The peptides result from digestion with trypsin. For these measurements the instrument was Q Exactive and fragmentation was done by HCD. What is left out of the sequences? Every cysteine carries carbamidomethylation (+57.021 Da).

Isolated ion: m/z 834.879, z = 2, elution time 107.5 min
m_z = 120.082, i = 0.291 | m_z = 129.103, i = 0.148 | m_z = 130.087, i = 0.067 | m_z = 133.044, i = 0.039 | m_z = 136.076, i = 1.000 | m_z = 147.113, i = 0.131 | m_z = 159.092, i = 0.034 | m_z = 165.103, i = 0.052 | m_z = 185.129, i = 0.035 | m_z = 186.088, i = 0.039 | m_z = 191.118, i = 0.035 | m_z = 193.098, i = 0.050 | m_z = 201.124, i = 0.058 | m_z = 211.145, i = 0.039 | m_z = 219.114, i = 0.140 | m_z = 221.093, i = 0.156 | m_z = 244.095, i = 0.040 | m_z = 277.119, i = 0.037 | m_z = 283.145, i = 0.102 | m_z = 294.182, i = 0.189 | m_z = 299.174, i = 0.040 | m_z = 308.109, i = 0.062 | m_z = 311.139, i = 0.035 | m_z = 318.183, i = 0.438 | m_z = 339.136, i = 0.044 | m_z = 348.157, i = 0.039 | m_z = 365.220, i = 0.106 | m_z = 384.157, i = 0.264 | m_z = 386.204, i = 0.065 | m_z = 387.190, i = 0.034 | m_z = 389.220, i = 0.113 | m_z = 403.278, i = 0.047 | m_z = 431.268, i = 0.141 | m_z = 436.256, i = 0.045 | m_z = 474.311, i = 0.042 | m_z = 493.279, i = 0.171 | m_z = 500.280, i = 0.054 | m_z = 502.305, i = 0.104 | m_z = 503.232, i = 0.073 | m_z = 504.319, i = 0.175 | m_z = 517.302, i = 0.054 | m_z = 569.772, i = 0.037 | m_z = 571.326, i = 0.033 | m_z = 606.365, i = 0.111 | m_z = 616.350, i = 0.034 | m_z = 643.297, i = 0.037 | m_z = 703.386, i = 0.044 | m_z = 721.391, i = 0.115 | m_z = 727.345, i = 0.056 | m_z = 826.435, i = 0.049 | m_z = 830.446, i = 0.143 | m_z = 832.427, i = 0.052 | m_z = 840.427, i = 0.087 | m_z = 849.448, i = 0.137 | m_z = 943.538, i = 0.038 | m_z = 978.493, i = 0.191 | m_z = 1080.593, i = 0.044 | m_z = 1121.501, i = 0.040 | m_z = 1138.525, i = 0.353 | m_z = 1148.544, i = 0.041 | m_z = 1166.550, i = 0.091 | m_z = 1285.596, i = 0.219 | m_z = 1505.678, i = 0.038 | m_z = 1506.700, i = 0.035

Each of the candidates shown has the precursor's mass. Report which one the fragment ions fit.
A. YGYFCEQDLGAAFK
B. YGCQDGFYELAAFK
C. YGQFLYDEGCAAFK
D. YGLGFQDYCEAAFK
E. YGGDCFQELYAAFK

Candidate A, YGYFCEQDLGAAFK.

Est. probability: 0.99
Peaks accounted for:
- y1, 147.113
- y2, 294.182
- y3, 365.220
- y4, 436.256
- y5, 493.279
- y6, 606.365
- y7, 721.391
- y8, 849.448
- y9, 978.493
- y10, 1138.525
- y11, 1285.596
- y11^2, 643.297
- y13, 1505.678
- b2, 221.093
- b3, 384.157
- y1-H2O, 129.103
- y1-NH3, 130.087
- y7-H2O, 703.386
- y8-NH3, 832.427
- y10-NH3, 1121.501
- a2, 193.098
- int AF-CO, 191.118
- int AF, 219.114
- int QD, 244.095
- int YF-CO, 283.145
- int FC, 308.109
- int YF, 311.139
- imm(F), 120.082
- imm(C(cam)), 133.044
- imm(Y), 136.076